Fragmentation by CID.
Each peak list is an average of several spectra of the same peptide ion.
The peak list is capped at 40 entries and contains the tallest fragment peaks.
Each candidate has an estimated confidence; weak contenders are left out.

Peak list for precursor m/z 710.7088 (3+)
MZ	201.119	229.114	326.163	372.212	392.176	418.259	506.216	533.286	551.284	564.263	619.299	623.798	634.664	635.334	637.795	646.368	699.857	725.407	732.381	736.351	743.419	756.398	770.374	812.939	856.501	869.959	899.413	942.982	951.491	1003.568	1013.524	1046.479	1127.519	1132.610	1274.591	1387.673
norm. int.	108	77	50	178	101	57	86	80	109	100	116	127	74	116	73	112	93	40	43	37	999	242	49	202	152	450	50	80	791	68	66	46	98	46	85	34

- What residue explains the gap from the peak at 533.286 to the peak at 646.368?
  The spacing of 113.082 matches leucine or isoleucine (L/I), whose residue mass is 113.084.

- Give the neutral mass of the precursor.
  By the relation M = (m/z − 1.00728) × 3, M is 2129.105 Da.

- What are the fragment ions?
    743.419 y7
  951.491 y16++
  869.959 y15++
  756.398 y13++
  812.939 y14++
  372.212 y7++
  856.501 y8
  635.334 y11++
  619.299 b5
  646.368 y6
  201.119 a2
  392.176 b3
  564.263 b9++
  1127.519 b9
  699.857 y12++
  506.216 b4
  1274.591 b10
  533.286 y5
  942.982 y16-NH3++
  229.114 b2
  634.664 y16+++
  637.795 b10++
  1003.568 y9
  418.259 y4
  326.163 int(PLD)
  1132.610 y10
  732.381 b6
  725.407 y7-H2O
  1387.673 b11

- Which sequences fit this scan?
  * DLYNLLEHEFLPLDLASK - 0.99